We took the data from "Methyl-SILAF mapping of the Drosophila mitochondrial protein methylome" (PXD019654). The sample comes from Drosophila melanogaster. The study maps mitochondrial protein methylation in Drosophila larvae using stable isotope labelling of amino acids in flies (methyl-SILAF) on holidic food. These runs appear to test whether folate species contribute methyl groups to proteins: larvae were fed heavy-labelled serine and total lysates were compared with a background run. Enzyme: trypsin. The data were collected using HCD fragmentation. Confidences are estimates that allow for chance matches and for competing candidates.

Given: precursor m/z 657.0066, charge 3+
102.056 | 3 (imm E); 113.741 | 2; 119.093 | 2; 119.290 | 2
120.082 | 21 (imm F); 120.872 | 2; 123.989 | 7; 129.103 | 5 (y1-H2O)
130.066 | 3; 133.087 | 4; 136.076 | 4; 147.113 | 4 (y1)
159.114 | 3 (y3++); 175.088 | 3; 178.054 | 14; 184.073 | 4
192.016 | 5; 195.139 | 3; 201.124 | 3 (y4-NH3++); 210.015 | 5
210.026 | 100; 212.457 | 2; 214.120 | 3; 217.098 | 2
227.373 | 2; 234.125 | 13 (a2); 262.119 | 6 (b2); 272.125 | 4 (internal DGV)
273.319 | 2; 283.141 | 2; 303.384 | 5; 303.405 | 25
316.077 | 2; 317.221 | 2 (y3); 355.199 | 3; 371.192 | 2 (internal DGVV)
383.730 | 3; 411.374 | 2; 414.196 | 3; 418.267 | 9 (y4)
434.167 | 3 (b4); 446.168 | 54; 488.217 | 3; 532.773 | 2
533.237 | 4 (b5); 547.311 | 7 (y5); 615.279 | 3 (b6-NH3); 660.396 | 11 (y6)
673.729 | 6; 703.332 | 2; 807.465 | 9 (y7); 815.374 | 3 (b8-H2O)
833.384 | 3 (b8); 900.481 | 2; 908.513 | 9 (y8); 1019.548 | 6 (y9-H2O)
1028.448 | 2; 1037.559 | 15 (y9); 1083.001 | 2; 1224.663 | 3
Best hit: NFDGVVNSVETFLETGIK
Reliability: 0.99
Intensity explained: 34%
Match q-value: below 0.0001
Protein's organism: Drosophila melanogaster
Observed mass: 1967.998 Da